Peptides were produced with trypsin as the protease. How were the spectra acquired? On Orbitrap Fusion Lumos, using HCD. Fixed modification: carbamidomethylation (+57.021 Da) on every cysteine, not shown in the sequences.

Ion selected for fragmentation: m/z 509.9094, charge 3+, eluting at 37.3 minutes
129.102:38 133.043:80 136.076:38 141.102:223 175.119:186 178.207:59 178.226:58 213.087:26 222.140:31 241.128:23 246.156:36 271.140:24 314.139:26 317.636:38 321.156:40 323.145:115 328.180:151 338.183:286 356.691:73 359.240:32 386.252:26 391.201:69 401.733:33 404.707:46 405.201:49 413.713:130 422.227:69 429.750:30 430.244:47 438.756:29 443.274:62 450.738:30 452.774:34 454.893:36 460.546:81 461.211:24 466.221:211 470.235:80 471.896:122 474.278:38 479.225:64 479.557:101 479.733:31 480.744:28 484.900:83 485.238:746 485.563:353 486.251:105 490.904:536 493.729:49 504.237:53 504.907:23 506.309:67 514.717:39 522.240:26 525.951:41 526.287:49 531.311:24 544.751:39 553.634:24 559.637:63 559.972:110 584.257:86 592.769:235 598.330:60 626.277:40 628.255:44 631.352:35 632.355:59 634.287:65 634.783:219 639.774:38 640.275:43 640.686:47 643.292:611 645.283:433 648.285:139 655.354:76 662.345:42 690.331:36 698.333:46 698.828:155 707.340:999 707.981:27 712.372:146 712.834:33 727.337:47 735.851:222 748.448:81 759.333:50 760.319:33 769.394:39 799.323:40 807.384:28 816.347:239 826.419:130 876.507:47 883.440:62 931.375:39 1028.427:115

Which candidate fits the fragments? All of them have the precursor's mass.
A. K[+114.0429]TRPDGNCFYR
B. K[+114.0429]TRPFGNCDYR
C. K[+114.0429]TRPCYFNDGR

A

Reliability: firm
Peak identities: immonium C(cam) at 133.043; immonium Y at 136.076; y(1) at 175.119; y(2)-NH3 at 321.156; y(4)++ at 323.145; y(2) at 338.183; b(5)++ at 356.691; TRPD internal at 470.235; parent-NH3+++ at 504.237; y(8)++ at 514.717; b(8)++ at 522.240; y(9)-NH3++ at 584.257; y(9)++ at 592.769; y(4)-NH3 at 628.255; y(10)-H2O++ at 634.287; y(10)-NH3++ at 634.783; y(10)++ at 643.292; y(4) at 645.283; b(5) at 712.372; y(5) at 759.333; b(6) at 769.394; y(6)-NH3 at 799.323; y(6) at 816.347; b(7) at 883.440; y(7) at 931.375; y(8) at 1028.427